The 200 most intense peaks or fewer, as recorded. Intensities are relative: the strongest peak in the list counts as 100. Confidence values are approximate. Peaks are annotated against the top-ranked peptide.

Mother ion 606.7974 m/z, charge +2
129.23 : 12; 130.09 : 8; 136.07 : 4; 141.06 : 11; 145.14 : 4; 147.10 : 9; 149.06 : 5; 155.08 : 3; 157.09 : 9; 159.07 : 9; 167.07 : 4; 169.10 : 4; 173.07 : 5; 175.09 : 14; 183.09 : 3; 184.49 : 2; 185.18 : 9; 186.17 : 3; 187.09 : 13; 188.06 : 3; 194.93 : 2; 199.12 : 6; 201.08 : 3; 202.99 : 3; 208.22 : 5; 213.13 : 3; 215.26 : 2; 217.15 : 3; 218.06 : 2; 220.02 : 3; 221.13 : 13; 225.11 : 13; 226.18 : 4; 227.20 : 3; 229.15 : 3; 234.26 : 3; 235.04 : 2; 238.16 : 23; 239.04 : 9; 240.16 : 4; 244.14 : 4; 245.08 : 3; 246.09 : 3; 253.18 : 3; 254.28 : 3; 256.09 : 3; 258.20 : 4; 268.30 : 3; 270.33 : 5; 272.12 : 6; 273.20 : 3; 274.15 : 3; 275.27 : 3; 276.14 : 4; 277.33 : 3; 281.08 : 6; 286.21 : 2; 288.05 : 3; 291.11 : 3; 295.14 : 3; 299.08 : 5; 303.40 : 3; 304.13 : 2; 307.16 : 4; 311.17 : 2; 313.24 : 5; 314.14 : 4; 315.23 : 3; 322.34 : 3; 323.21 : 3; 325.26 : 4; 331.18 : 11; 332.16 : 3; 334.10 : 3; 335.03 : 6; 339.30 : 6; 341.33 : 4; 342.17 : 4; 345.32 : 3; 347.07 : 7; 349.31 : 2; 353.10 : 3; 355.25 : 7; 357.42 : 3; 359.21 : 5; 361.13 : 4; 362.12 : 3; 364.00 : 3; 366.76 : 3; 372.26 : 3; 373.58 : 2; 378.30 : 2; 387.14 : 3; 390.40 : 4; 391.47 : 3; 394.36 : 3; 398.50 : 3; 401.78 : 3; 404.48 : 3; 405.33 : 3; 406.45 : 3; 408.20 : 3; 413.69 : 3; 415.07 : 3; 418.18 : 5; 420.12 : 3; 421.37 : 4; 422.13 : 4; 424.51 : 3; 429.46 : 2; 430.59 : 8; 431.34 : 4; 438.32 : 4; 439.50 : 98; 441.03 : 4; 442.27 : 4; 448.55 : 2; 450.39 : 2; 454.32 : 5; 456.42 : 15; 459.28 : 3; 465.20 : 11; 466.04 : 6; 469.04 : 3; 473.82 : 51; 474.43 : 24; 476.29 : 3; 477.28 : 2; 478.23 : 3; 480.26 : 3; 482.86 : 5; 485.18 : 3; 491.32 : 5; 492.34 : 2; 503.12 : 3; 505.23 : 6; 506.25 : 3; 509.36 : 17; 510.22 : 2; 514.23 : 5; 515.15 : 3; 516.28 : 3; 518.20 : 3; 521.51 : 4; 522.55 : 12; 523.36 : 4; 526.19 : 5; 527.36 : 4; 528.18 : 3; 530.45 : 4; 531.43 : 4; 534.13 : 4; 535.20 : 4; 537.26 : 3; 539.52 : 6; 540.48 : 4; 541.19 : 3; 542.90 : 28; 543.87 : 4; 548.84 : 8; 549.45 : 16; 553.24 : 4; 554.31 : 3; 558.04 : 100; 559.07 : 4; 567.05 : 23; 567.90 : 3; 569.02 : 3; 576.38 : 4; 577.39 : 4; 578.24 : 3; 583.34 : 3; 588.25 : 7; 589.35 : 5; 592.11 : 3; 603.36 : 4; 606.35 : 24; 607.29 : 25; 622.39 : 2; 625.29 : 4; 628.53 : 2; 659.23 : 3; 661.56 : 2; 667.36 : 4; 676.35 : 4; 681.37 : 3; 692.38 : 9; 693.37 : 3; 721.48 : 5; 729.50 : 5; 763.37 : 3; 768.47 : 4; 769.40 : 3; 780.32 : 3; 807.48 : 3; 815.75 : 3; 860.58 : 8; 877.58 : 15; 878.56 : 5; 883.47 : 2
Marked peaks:
558.04: prec-H3PO4++
439.50: y8++
473.82: y9-H3PO4++
238.16: b3-H3PO4
456.42: y4
877.58: y8
175.09: y1
141.06: a2
692.38: y6-NH3
157.09: y1-H2O
878.56: y8 iso1
693.37: y6-NH3 iso1
Matches: {"APS[Phospho]PAPRPPSR": "98%"}
Theoretical neutral mass: 1211.5812 Da | Error: -0.8 ppm | Explained intensity: 28% | From protein: G protein-regulated inducer of neurite outgrowth 1 (Gprin1, Q3UNH4) | Residues: 762-772

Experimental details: The sample under study is from Mus musculus. Spectrometer: Orbitrap Fusion Lumos. Fragments were measured at unit resolution, so match them within 0.5 m/z.